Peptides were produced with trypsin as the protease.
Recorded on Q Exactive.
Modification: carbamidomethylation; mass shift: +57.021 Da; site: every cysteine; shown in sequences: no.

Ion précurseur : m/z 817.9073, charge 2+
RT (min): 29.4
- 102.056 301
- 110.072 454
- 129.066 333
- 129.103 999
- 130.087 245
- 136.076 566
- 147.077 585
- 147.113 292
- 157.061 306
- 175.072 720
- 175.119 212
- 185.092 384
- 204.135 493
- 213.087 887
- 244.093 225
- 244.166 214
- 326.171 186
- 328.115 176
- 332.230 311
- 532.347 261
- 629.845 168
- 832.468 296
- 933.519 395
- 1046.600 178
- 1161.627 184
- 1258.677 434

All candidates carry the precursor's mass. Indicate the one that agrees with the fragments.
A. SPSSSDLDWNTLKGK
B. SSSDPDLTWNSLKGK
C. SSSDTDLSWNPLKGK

Answer: B (SSSDPDLTWNSLKGK).

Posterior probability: 99%
Assignments: 147.113 y1, 204.135 y2, 332.230 y3, 532.347 y5, 832.468 y7, 933.519 y8, 1046.600 y9, 1161.627 y10, 1258.677 y11, 629.845 y11++, 175.072 b2, 129.103 y1-H2O, 130.087 y1-NH3, 157.061 b2-H2O, 244.093 b3-H2O, 147.077 a2, 185.092 int. DP-CO, 213.087 int. DP, 326.171 int. PDL, 328.115 int. DPD